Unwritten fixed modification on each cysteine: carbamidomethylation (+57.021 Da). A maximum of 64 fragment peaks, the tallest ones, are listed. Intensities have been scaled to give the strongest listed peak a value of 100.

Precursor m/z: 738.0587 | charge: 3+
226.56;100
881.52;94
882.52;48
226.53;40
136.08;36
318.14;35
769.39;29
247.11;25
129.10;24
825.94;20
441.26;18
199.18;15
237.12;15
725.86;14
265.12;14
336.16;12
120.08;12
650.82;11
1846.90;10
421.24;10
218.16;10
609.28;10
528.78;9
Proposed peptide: YTALLLSENNPDPRPLEAAK
Posterior probability: 90%
Modifications: none | Error: +0.3 ppm | Explained intensity: 53% | Bonds covered: 5 of 19 | Precursor neutral mass: 2211.154 Da
Peak identities:
* 881.52 = y_8
* 136.08 = immonium Y
* 318.14 = b_3-H2O
* 769.39 = y_14²⁺
* 247.11 = b_2-H2O
* 129.10 = y_1-H2O
* 825.94 = y_15²⁺
* 441.26 = y_8²⁺
* 237.12 = a_2
* 265.12 = b_2
* 336.16 = b_3

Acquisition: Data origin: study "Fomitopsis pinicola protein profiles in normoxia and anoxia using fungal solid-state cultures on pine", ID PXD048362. Sample: Fomitopsis pinicola. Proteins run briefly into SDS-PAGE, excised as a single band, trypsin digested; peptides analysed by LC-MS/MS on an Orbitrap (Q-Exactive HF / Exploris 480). Digested with trypsin. The measurements were made on Orbitrap Exploris 480.